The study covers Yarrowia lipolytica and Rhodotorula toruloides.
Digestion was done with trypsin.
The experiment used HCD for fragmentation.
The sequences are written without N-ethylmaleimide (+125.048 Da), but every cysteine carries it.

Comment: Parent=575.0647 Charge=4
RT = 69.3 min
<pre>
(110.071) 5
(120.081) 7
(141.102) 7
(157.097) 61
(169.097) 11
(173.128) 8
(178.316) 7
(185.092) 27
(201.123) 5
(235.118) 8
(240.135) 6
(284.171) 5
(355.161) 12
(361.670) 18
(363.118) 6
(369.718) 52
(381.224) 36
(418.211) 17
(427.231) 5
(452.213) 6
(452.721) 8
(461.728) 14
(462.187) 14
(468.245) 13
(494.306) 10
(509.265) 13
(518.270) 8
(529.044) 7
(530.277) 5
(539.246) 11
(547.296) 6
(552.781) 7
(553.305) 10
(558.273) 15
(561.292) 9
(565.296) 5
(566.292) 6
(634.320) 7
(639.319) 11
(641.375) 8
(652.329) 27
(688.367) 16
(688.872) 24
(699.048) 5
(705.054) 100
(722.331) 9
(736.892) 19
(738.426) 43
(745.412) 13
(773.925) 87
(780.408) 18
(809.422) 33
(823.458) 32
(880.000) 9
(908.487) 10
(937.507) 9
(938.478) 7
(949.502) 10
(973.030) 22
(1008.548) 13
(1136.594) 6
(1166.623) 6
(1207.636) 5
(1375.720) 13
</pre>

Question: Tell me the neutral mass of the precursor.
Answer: Evaluating 4 × (m/z − 1.00728) gives 2296.230 Da.

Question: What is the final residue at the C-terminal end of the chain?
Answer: The residue is lysine (K).

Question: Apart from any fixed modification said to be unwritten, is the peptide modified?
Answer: No, none to report.

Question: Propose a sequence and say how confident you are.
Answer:
  SPPAADLVGLGRPAAADPFLPHK [secure]

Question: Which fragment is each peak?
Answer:
m/z 284.17: y2
m/z 381.22: y3
m/z 494.31: y4
m/z 641.38: y5
m/z 738.43: y6
m/z 369.72: y6^2
m/z 427.23: y7^2
m/z 688.87: y13^2
m/z 745.41: y14^2
m/z 773.93: y15^2
m/z 823.46: y16^2
m/z 880.00: y17^2
m/z 937.51: y18^2
m/z 973.03: y19^2
m/z 1008.55: y20^2
m/z 705.05: y21^3
m/z 529.04: y21^4
m/z 553.31: y22^4
m/z 185.09: b2
m/z 539.25: b6
m/z 652.33: b7
m/z 780.41: b17^2
m/z 736.89: y14-NH3^2
m/z 634.32: b7-H2O
m/z 157.10: a2
m/z 141.10: internal-PA-CO
m/z 169.10: internal-PA
m/z 235.12: internal-PH
m/z 240.14: internal-PAA
m/z 355.16: internal-PAAD
m/z 452.21: internal-PPAAD
m/z 468.25: internal-PAADL
m/z 565.30: internal-PPAADL
m/z 110.07: immonium H
m/z 120.08: immonium F